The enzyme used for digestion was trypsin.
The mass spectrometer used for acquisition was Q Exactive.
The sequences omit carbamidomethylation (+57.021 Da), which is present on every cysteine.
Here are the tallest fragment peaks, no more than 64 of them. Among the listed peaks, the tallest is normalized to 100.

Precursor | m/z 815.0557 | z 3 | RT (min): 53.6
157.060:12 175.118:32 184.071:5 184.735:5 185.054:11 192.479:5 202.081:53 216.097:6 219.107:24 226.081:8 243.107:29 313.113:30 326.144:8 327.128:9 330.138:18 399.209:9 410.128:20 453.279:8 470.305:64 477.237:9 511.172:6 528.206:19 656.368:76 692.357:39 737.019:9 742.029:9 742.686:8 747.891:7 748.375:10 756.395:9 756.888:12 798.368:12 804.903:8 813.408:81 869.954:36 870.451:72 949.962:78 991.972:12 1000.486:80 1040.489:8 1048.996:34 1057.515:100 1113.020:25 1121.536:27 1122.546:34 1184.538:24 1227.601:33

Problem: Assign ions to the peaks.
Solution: y1 +R (175.12), y4 +PVV (470.31), y6 +GE (656.37), y11 (1227.60), y12++ +R (692.36), y14++ +NQ (813.41), y15++ +I (869.95), y16++ +C (949.96), y17++ +T (1000.49), y18++ +N (1057.52), y19++ +Q (1121.54), b2 +SN (202.08), b3 +Q (330.14), y4-NH3 (453.28), y14-NH3++ (804.90), y17-NH3++ (991.97), y18-NH3++ (1049.00), y19-NH3++ (1113.02), b2-H2O (184.07), b2-NH3 (185.05), b3-NH3 (313.11), b5-NH3 (528.21), NT internal (216.10), NQ internal (243.11), NQR internal (399.21), y15++ isotope (870.45)

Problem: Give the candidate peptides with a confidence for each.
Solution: SNQNTCINQRPTCNVGEPVVR
Confidence: 99%

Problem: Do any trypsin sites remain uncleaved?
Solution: Count: 0.

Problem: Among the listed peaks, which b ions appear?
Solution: b2 and b3.